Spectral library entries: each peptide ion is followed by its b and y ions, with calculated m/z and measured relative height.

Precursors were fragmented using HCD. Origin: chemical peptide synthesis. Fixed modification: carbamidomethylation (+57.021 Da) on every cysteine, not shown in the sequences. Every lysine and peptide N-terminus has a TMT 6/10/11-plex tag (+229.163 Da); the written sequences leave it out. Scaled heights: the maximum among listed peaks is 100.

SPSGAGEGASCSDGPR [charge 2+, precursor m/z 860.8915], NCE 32
	productMz 175.119; abundance 5; assignment y1
	productMz 272.172; abundance 2; assignment y2
	productMz 317.202; abundance 39; assignment b1
	productMz 329.193; abundance 100; assignment y3
	productMz 444.220; abundance 1; assignment y4
	productMz 501.287; abundance 4; assignment b3
	productMz 531.252; abundance 1; assignment y5
	productMz 558.308; abundance 4; assignment b4
	productMz 629.346; abundance 7; assignment b5
	productMz 686.367; abundance 3; assignment b6
	productMz 691.283; abundance 1; assignment y6
	productMz 702.794; abundance 12; assignment y15++
	productMz 778.315; abundance 3; assignment y7
	productMz 815.410; abundance 14; assignment b7
	productMz 849.352; abundance 1; assignment y8
	productMz 872.431; abundance 2; assignment b8
	productMz 906.373; abundance 12; assignment y9
	productMz 943.468; abundance 5; assignment b9
	productMz 1030.500; abundance 3; assignment b10
	productMz 1035.416; abundance 2; assignment y10
	productMz 1092.438; abundance 6; assignment y11
	productMz 1163.475; abundance 2; assignment y12
	productMz 1190.531; abundance 2; assignment b11
	productMz 1220.496; abundance 4; assignment y13
	productMz 1277.563; abundance 2; assignment b12
	productMz 1307.528; abundance 3; assignment y14
	productMz 1392.590; abundance 44; assignment b13
	productMz 1404.581; abundance 30; assignment y15
	productMz 1449.611; abundance 3; assignment b14

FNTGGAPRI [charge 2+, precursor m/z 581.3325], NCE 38
	productMz 132.102; abundance 7; assignment y1
	productMz 377.239; abundance 32; assignment b1
	productMz 385.256; abundance 13; assignment y3
	productMz 513.314; abundance 3; assignment y5
	productMz 515.785; abundance 35; assignment b8++
	productMz 570.336; abundance 15; assignment y6
	productMz 592.329; abundance 12; assignment b3
	productMz 649.351; abundance 12; assignment b4
	productMz 671.383; abundance 17; assignment y7
	productMz 706.372; abundance 65; assignment b5
	productMz 777.409; abundance 100; assignment b6
	productMz 785.426; abundance 31; assignment y8

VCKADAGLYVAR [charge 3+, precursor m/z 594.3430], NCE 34
	productMz 175.119; abundance 44; assignment y1
	productMz 246.156; abundance 3; assignment y2
	productMz 329.239; abundance 12; assignment b1
	productMz 345.224; abundance 2; assignment y3
	productMz 423.767; abundance 6; assignment b3++
	productMz 459.286; abundance 5; assignment b4++
	productMz 489.269; abundance 3; assignment b2
	productMz 508.288; abundance 4; assignment y4
	productMz 516.799; abundance 100; assignment b5++
	productMz 552.318; abundance 7; assignment b6++
	productMz 580.829; abundance 34; assignment b7++
	productMz 621.372; abundance 2; assignment y5
	productMz 637.371; abundance 54; assignment b8++
	productMz 646.880; abundance 4; assignment y10++
	productMz 678.393; abundance 6; assignment y6
	productMz 718.902; abundance 53; assignment b9++
	productMz 726.895; abundance 24; assignment y11++
	productMz 749.430; abundance 49; assignment y7
	productMz 768.436; abundance 20; assignment b10++
	productMz 803.955; abundance 17; assignment b11++
	productMz 864.457; abundance 4; assignment y8
	productMz 935.495; abundance 4; assignment y9

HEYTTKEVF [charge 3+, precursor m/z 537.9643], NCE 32
	productMz 166.086; abundance 16; assignment y1
	productMz 248.639; abundance 10; assignment b2++
	productMz 265.155; abundance 5; assignment y2
	productMz 330.171; abundance 22; assignment b3++
	productMz 367.229; abundance 19; assignment b1
	productMz 380.695; abundance 13; assignment b4++
	productMz 431.219; abundance 3; assignment b5++
	productMz 496.272; abundance 50; assignment b2
	productMz 609.848; abundance 33; assignment b6++
	productMz 659.335; abundance 18; assignment b3
	productMz 674.369; abundance 100; assignment b7++
	productMz 723.903; abundance 12; assignment b8++
	productMz 751.455; abundance 12; assignment y4
	productMz 760.383; abundance 7; assignment b4
	productMz 852.503; abundance 17; assignment y5
	productMz 953.551; abundance 9; assignment y6

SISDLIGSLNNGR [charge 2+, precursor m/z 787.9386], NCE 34
	productMz 175.119; abundance 20; assignment y1
	productMz 232.140; abundance 10; assignment y2
	productMz 317.202; abundance 50; assignment b1
	productMz 430.286; abundance 30; assignment b2
	productMz 517.318; abundance 10; assignment b3
	productMz 632.345; abundance 100; assignment b4
	productMz 717.364; abundance 30; assignment y7
	productMz 745.429; abundance 40; assignment b5
	productMz 830.448; abundance 10; assignment y8
	productMz 858.513; abundance 30; assignment b6
	productMz 943.532; abundance 50; assignment y9
	productMz 1145.591; abundance 20; assignment y11

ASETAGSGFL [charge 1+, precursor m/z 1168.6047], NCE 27
	productMz 279.170; abundance 1; assignment y2
	productMz 301.207; abundance 27; assignment b1
	productMz 388.239; abundance 19; assignment b2
	productMz 480.245; abundance 3; assignment y5
	productMz 517.282; abundance 59; assignment b3
	productMz 551.282; abundance 2; assignment y6
	productMz 618.330; abundance 65; assignment b4
	productMz 652.330; abundance 7; assignment y7
	productMz 689.367; abundance 92; assignment b5
	productMz 746.388; abundance 48; assignment b6
	productMz 833.420; abundance 74; assignment b7
	productMz 868.405; abundance 6; assignment y9
	productMz 890.442; abundance 53; assignment b8
	productMz 1037.510; abundance 100; assignment b9

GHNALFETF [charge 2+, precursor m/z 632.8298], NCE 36
	productMz 166.086; abundance 11; assignment y1
	productMz 267.134; abundance 11; assignment y2
	productMz 287.192; abundance 1; assignment b1
	productMz 305.169; abundance 100; assignment b4++
	productMz 361.711; abundance 19; assignment b5++
	productMz 424.251; abundance 10; assignment b2
	productMz 435.245; abundance 3; assignment b6++
	productMz 499.766; abundance 2; assignment b7++
	productMz 538.294; abundance 16; assignment b3
	productMz 609.331; abundance 38; assignment b4
	productMz 722.415; abundance 32; assignment b5
	productMz 869.483; abundance 9; assignment b6
	productMz 998.526; abundance 5; assignment b7

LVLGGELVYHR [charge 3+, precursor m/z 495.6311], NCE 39
	productMz 156.593; abundance 3; assignment y2++
	productMz 175.119; abundance 50; assignment y1
	productMz 238.124; abundance 8; assignment y3++
	productMz 287.658; abundance 5; assignment y4++
	productMz 312.178; abundance 30; assignment y2
	productMz 343.254; abundance 52; assignment b1
	productMz 344.200; abundance 3; assignment y5++
	productMz 442.323; abundance 100; assignment b2
	productMz 475.241; abundance 95; assignment y3
	productMz 555.407; abundance 34; assignment b3
	productMz 574.310; abundance 76; assignment y4
	productMz 612.428; abundance 25; assignment b4
	productMz 669.450; abundance 50; assignment b5
	productMz 687.394; abundance 31; assignment y5
	productMz 798.492; abundance 88; assignment b6
	productMz 816.436; abundance 5; assignment y6
	productMz 873.458; abundance 4; assignment y7
	productMz 911.576; abundance 15; assignment b7
	productMz 930.479; abundance 12; assignment y8
	productMz 1010.645; abundance 2; assignment b8
	productMz 1043.563; abundance 1; assignment y9

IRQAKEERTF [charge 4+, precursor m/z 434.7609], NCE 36
	productMz 166.086; abundance 64; assignment y1
	productMz 250.181; abundance 84; assignment b2++
	productMz 267.134; abundance 23; assignment y2
	productMz 314.211; abundance 23; assignment b3++
	productMz 343.254; abundance 66; assignment b1
	productMz 349.729; abundance 10; assignment b4++
	productMz 352.574; abundance 19; assignment b5+++
	productMz 395.589; abundance 100; assignment b6+++
	productMz 423.235; abundance 27; assignment y3
	productMz 438.603; abundance 88; assignment b7+++
	productMz 499.355; abundance 33; assignment b2
	productMz 519.793; abundance 79; assignment y6++
	productMz 524.319; abundance 9; assignment b9+++
	productMz 552.278; abundance 65; assignment y4
	productMz 555.311; abundance 74; assignment y7++
	productMz 619.341; abundance 42; assignment y8++
	productMz 657.401; abundance 14; assignment b7++
	productMz 681.320; abundance 50; assignment y5

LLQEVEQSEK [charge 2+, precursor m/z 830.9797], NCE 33
	productMz 343.254; abundance 100; assignment b1
	productMz 376.276; abundance 76; assignment y1
	productMz 456.338; abundance 73; assignment b2
	productMz 505.318; abundance 18; assignment y2
	productMz 584.397; abundance 46; assignment b3
	productMz 592.350; abundance 41; assignment y3
	productMz 713.440; abundance 67; assignment b4
	productMz 720.409; abundance 47; assignment y4
	productMz 812.508; abundance 52; assignment b5
	productMz 849.452; abundance 59; assignment y5
	productMz 941.551; abundance 46; assignment b6
	productMz 948.520; abundance 44; assignment y6
	productMz 1069.609; abundance 23; assignment b7
	productMz 1077.562; abundance 32; assignment y7
	productMz 1156.641; abundance 13; assignment b8
	productMz 1205.621; abundance 39; assignment y8
	productMz 1285.684; abundance 18; assignment b9
	productMz 1318.705; abundance 48; assignment y9

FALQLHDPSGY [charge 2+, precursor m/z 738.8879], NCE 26
	productMz 182.081; abundance 3; assignment y1
	productMz 239.103; abundance 1; assignment y2
	productMz 326.135; abundance 6; assignment y3
	productMz 377.239; abundance 3; assignment b1
	productMz 423.187; abundance 71; assignment y4
	productMz 448.276; abundance 6; assignment b2
	productMz 470.284; abundance 13; assignment b6++
	productMz 527.798; abundance 94; assignment b7++
	productMz 538.214; abundance 25; assignment y5
	productMz 561.360; abundance 9; assignment b3
	productMz 576.324; abundance 8; assignment b8++
	productMz 619.840; abundance 17; assignment b9++
	productMz 648.351; abundance 20; assignment b10++
	productMz 675.273; abundance 14; assignment y6
	productMz 689.418; abundance 32; assignment b4
	productMz 788.357; abundance 5; assignment y7
	productMz 802.502; abundance 47; assignment b5
	productMz 916.416; abundance 2; assignment y8
	productMz 939.561; abundance 31; assignment b6
	productMz 1054.588; abundance 100; assignment b7
	productMz 1100.537; abundance 2; assignment y10